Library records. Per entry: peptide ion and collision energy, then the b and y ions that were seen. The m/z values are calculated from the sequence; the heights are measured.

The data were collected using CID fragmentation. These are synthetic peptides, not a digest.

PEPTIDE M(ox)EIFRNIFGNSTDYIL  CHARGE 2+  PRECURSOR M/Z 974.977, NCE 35
909.4300 <100> "b15++", 852.8879 <96> "b14++", 920.4658 <55> "b7+", 1067.5343 <49> "b8+", 771.3563 <33> "b13++", 882.4203 <33> "y8+",
901.4596 <30> "y15++", 1238.5986 <29> "b10+", 1029.4888 <24> "y9+", 836.9383 <16> "y14++", 807.3818 <15> "b6+", 825.3989 <13> "y7+",
711.3560 <11> "y6+", 693.3389 <9> "b5+", 1541.7053 <9> "b13+", 1124.5558 <9> "b9+", 1426.6783 <8> "b12+", 1325.6307 <8> "b11+",
780.3963 <6> "y13++", 1256.6157 <5> "y11+", 1559.7853 <5> "y13+", 390.1693 <5> "b3+", 1142.5729 <4> "y10+", 523.2762 <4> "y4+",
624.3239 <4> "y5+", 663.3190 <4> "b11++", 1412.7168 <3> "y12+", 1704.7687 <3> "b14+", 408.2493 <3> "y3+", 537.2377 <3> "b4+",
1672.8694 <2> "y14+", 619.8030 <2> "b10++", 534.2708 <1> "b8++", 277.0853 <1> "b2+", 1817.8527 <1> "b15+"

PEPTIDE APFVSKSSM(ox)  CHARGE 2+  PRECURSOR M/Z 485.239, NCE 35
449.7206 <100> "y8++", 555.2443 <78> "y5+", 801.3811 <48> "y7+", 654.3127 <41> "y6+", 401.1942 <26> "y7++", 415.2340 <20> "b4+",
316.1656 <17> "b3+", 468.2122 <11> "y4+", 169.0972 <11> "b2+", 804.4250 <4> "b8+", 502.2660 <3> "b5+", 166.0532 <3> "y1+",
630.3610 <2> "b6+", 340.1173 <2> "y3+", 253.0853 <1> "y2+", 717.3930 <1> "b7+", 898.4339 <1> "y8+", 315.6841 <1> "b6++",
402.7162 <1> "b8++", 278.1258 <1> "y5++", 359.2001 <1> "b7++"

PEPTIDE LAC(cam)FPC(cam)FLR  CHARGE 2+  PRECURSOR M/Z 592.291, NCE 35
500.2306 <100> "y7++", 692.3549 <94> "y5+", 535.7491 <73> "y8++", 839.4233 <44> "y6+", 345.1591 <25> "b3+", 999.4539 <19> "y7+",
492.2275 <17> "b4+", 288.2030 <5> "y2+", 346.6811 <5> "y5++", 1009.4634 <5> "b8+", 1070.4910 <4> "y8+", 896.3793 <4> "b7+",
435.2714 <3> "y3+", 185.1284 <3> "b2+", 749.3109 <2> "b6+", 175.1190 <1> "y1+", 420.2153 <1> "y6++", 298.1547 <1> "y4++",
595.3021 <1> "y4+"

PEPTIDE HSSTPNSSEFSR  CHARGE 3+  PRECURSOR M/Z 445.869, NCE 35
409.2194 <100> "y3+", 538.2620 <76> "y4+", 356.1565 <53> "b7++", 356.6667 <53> "y6++", 413.1779 <42> "b4+", 625.2940 <42> "y5+",
624.2736 <29> "b6+", 464.1938 <29> "b9++", 399.6725 <21> "b8++", 313.1506 <19> "y5++", 712.3260 <18> "y6+", 312.6404 <15> "b6++",
262.1510 <14> "y2+", 581.2440 <14> "b11++", 711.3057 <12> "b7+", 462.2145 <10> "y8++", 175.1190 <9> "y1+", 269.6346 <6> "y4++",
255.6190 <3> "b5++", 225.0982 <3> "b2+", 798.3376 <3> "b8+", 927.3802 <2> "b9+", 512.7383 <2> "y9++", 556.2543 <2> "y10++",
207.0926 <1> "b4++", 205.1133 <1> "y3++", 510.2307 <1> "b5+", 826.3690 <1> "y7+", 599.7704 <1> "y11++", 156.5688 <1> "b3++"

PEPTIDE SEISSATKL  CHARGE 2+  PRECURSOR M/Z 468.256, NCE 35
719.4298 <100> "y7+", 606.3457 <82> "y6+", 217.0819 <63> "b2+", 804.4098 <49> "b8+", 402.7085 <43> "b8++", 330.1660 <31> "b3+",
676.3148 <20> "b7+", 519.3137 <19> "y5+", 260.1605 <13> "y5++", 260.1969 <13> "y2+", 432.2816 <11> "y4+", 417.1980 <11> "b4+",
360.2185 <8> "y7++", 575.2672 <8> "b6+", 361.2445 <8> "y3+", 504.2300 <3> "b5+", 424.7398 <1> "y8++", 132.1019 <1> "y1+",
848.4724 <1> "y8+"

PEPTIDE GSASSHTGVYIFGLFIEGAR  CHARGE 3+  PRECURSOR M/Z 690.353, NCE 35
883.9410 <100> "b17++", 883.9648 <100> "y16++", 762.8777 <57> "b15++", 545.3042 <44> "y5+", 819.4197 <41> "b16++", 604.2908 <38> "b12++",
632.8015 <34> "b13++", 303.1299 <34> "b4+", 303.1775 <34> "y3+", 862.4781 <33> "y8+", 912.4518 <32> "b18++", 432.2201 <30> "y4+",
805.4567 <19> "y7+", 947.4218 <16> "b10+", 947.9703 <16> "b19++", 927.4809 <15> "y17++", 1009.5466 <13> "y9+", 505.2769 <12> "y9++",
530.7565 <11> "b11++", 474.2145 <9> "b10++", 628.2686 <9> "b7+", 1060.5059 <9> "b11+", 246.1561 <8> "y2+", 643.3506 <8> "y11++",
840.4489 <7> "y15++", 784.3584 <7> "b9+", 527.2208 <6> "b6+", 390.1619 <3> "b5+", 403.2320 <3> "y7++", 1264.5957 <3> "b13+",
1006.5154 <2> "y19++", 1207.5742 <2> "b12+", 721.3956 <2> "y13++", 346.6899 <2> "y6++", 1122.6306 <2> "y10+", 273.1557 <1> "y5++",
1377.6797 <1> "b14+", 343.1486 <1> "b8++", 216.0979 <1> "b3+", 685.2900 <1> "b8+", 264.1141 <1> "b6++", 692.3726 <1> "y6+"

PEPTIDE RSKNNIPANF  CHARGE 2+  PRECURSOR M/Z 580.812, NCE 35
713.4053 <100> "b6+", 448.2191 <70> "y4+", 498.2727 <12> "b9++", 280.1292 <12> "y2+", 441.2512 <9> "b8++", 881.4952 <8> "b8+",
600.3212 <5> "b5+", 561.3031 <3> "y5+", 810.4581 <2> "b7+", 351.1663 <2> "y3+", 372.2354 <2> "b3+", 405.7327 <2> "b7++",
486.2783 <2> "b4+", 357.2063 <1> "b6++", 1004.5160 <1> "y9+", 244.1404 <1> "b2+", 995.5381 <1> "b9+", 789.3890 <1> "y7+",
917.4839 <1> "y8+", 166.0863 <1> "y1+", 459.2456 <1> "y8++", 675.3461 <1> "y6+"